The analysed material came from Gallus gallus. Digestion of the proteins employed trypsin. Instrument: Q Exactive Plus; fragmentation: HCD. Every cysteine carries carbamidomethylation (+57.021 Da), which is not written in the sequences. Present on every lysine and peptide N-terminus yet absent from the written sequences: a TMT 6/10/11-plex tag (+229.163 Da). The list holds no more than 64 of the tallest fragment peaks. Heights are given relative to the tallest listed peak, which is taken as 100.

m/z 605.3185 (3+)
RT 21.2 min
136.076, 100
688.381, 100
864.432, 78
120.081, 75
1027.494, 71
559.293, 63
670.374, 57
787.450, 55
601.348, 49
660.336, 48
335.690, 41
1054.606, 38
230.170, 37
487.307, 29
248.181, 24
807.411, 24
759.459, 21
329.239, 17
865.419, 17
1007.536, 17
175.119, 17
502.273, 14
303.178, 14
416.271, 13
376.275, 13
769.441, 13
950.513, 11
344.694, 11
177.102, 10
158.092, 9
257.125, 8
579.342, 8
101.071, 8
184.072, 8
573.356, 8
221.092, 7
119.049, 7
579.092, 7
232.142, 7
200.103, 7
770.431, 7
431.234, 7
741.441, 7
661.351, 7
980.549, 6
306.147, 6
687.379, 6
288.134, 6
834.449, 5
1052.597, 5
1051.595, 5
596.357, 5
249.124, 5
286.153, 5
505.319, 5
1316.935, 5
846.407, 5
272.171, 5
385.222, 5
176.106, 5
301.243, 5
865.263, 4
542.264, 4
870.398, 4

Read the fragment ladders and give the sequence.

Neutral precursor mass: 1812.934 Da, from m/z 605.3185 at charge 3+.

y series, read from the C-terminus, beginning at water plus a proton (19.018):
y1 175.119: +156.101 = R
y2 232.142: +57.023 = G
y3 303.178: +71.036 = A
y4 431.234: +128.056 = Q
y5 502.273: +71.039 = A
y6 559.293: +57.020 = G
y7 660.336: +101.043 = T
y8 807.411: +147.075 = F
y9 864.432: +57.021 = G
y10 1027.494: +163.062 = Y
MH+ - last y ion: 786.45 = a gap (residues unknown)

Start at 1.007 (a proton) and follow the b series from the N-terminus:
b1 329.239: +328.232 = V with the terminal +229.16
b2 416.271: +87.032 = S
b3 487.307: +71.036 = A
b4 601.348: +114.041 = N
b5 688.381: +87.033 = S
b6 787.450: +99.069 = V
b7 950.513: +163.063 = Y
b8 1007.536: +57.023 = G

Calculated mass 1812.932 Da; matched peptide VSANSVYGFTGAQAGR.

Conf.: confident
Assigned peaks: 101.071 -> imm. Q | 120.081 -> imm. F | 136.076 -> imm. Y | 158.092 -> y1-NH3 | 175.119 -> y1 | 200.103 -> internal-AQ | 221.092 -> internal-YG | 230.170 -> intact tag | 232.142 -> y2 | 249.124 -> internal-FT | 257.125 -> internal-GAQ | 286.153 -> y3-NH3 | 288.134 -> internal-GFT-H2O | 301.243 -> a1 | 303.178 -> y3 | 306.147 -> internal-GFT | 329.239 -> b1 | 416.271 -> b2 | 431.234 -> y4 | 487.307 -> b3 | 502.273 -> y5 | 542.264 -> y6-NH3 | 559.293 -> y6 | 573.356 -> a4 | 601.348 -> b4 | 660.336 -> y7 | 670.374 -> b5-H2O | 688.381 -> b5 | 759.459 -> a6 | 769.441 -> b6-H2O | 770.431 -> b6-NH3 | 787.450 -> b6 | 807.411 -> y8 | 864.432 -> y9 | 950.513 -> b7 | 1007.536 -> b8 | 1027.494 -> y10